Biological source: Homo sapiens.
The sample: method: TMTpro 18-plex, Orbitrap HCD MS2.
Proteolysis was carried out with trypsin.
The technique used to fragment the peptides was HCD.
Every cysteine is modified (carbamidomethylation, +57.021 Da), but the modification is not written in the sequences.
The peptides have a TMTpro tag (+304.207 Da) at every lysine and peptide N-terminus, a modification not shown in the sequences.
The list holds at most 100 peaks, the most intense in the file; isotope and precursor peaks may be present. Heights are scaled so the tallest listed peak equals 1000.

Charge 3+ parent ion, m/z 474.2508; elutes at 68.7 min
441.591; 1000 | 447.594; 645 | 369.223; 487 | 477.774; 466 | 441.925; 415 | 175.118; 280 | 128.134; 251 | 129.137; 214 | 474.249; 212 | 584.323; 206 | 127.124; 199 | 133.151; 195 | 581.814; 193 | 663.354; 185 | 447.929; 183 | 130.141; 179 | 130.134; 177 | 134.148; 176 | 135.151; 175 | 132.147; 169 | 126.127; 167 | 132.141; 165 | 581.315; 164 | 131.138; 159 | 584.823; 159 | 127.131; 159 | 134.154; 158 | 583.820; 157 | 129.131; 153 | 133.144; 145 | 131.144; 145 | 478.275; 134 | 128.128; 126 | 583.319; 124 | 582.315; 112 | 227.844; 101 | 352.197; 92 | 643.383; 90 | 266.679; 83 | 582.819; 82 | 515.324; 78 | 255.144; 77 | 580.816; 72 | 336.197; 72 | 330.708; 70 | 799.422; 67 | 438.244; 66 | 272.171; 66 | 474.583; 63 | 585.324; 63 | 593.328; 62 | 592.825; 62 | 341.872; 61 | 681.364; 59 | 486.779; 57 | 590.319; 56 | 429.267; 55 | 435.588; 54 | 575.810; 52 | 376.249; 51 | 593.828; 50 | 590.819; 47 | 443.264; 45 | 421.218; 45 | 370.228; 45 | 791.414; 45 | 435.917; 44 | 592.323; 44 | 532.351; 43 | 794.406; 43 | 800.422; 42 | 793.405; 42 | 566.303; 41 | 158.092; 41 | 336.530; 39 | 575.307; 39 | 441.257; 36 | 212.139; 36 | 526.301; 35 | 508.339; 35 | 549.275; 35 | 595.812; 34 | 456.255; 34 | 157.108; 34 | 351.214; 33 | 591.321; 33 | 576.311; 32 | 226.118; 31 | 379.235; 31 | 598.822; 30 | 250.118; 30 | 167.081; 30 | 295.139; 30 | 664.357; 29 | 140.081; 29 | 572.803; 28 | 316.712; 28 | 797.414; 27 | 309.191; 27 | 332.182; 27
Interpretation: ARQPQS(+79.97)PPR, probability 0.99
Intensity explained: 66%
Backbone bonds with an ion: 8 of 8
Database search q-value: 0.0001
Protein: Pericentrin (PCNT, O95613)
Precursor neutral mass: 1419.731 Da
Order not fixed by the main ion series: none
Interpreted peaks: 126.127 is reporter | 127.124 is reporter | 127.131 is reporter | 128.128 is reporter | 128.134 is reporter | 129.131 is reporter | 129.137 is reporter | 130.134 is reporter | 130.141 is reporter | 131.138 is reporter | 131.144 is reporter | 132.141 is reporter | 132.147 is reporter | 133.144 is reporter | 133.151 is reporter | 134.148 is reporter | 134.154 is reporter | 135.151 is reporter | 157.108 is y1-H2O | 158.092 is y1-NH3 | 175.118 is y1 | 226.118 is internal QP | 255.144 is y2-NH3 | 266.679 is b2^2 | 272.171 is y2 | 330.708 is b3^2 | 332.182 is y6-H3PO4^2 | 351.214 is y3-H2O | 352.197 is y3-NH3 | 369.223 is y3 | 370.228 is y3 13C | 376.249 is b1 | 379.235 is b4^2 | 438.244 is y4-H3PO4 | 441.591 is p-H3PO4^3 | 441.925 is p-H3PO4^3 13C | 443.264 is b5^2 | 474.249 is p^3 | 474.583 is p^3 13C | 477.774 is b6-H3PO4^2 | 478.275 is b6-H3PO4^2 13C | 515.324 is b2-NH3 | 526.301 is b7-H3PO4^2 | 532.351 is b2 | 566.303 is y5-H3PO4 | 643.383 is b3-NH3 | 663.354 is y6-H3PO4 | 664.357 is y6-H3PO4 13C | 791.414 is y7-H3PO4